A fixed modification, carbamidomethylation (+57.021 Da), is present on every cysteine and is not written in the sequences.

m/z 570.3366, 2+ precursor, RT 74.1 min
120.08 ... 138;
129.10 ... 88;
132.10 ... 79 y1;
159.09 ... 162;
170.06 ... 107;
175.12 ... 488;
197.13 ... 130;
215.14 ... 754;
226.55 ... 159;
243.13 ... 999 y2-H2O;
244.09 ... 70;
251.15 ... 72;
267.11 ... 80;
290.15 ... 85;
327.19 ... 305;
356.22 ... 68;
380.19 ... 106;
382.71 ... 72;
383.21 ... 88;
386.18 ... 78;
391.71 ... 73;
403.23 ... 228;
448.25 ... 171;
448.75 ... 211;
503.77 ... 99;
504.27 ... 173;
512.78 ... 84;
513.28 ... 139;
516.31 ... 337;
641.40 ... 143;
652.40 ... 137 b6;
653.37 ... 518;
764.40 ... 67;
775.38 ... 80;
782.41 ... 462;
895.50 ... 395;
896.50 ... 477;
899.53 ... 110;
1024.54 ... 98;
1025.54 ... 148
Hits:
#1 KAIEPLLNEL | tentative

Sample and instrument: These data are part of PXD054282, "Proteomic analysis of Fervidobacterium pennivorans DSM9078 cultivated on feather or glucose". The sample originates from Fervidobacterium pennivorans DSM 9078. Conditions of this sample: strain: DSM 9078; genome: CP003260. Protease for the digest: trypsin. Mass spectrometer: Orbitrap Exploris 480.